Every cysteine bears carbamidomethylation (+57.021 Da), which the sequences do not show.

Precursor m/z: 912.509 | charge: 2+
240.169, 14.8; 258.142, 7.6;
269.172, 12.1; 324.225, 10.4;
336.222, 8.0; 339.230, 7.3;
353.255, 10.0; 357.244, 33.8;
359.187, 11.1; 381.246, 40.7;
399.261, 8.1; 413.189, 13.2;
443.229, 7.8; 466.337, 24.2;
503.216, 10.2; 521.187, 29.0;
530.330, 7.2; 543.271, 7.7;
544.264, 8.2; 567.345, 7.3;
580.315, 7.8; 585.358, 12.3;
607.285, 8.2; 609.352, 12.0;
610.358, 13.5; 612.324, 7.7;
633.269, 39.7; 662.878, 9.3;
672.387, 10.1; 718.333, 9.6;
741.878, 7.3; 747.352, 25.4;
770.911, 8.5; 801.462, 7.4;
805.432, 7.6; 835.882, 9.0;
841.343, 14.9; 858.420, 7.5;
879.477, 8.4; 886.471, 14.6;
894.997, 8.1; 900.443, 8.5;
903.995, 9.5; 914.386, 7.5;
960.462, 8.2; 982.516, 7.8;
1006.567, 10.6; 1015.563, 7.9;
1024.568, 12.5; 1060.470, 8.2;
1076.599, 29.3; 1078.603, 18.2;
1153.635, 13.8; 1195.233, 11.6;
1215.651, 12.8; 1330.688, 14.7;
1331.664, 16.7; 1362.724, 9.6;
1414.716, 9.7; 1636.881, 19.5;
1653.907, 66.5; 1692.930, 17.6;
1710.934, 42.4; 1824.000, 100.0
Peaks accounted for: 357.244 is y3; 585.358 is y5; 672.387 is y6; 1215.651 is y11; 1330.688 is y12; 1653.907 is y15; 1710.934 is y16; 381.246 is b4; 609.352 is b6; 1024.568 is b10; 1692.930 is b16; 567.345 is y5-H2O; 1636.881 is y15-NH3; 1006.567 is b10-H2O; 240.169 is a3; 353.255 is a4; 903.995 is p-NH3^2; 1824.000 is p; 324.225 is int. PIL
Assignment: IGPILDNSTLQSEVKPI (very strong, 99%)
Modifications: none
Matched intensity: 46%
Bonds covered: 10 of 16
Taxon: Mus musculus
Neutral mass: 1823.003 Da

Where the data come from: The analysed material came from Mus musculus. Sample details: material: sperm from caudal epididymis; time: 8 weeks old; multiplexed genotypes: Tmem232 knockout and wild type. Protease: trypsin. The mass spectrometer used for acquisition was timsTOF Pro. Peaks come from MaxQuant's processed lists, in which most multiply charged fragments are given as 1+.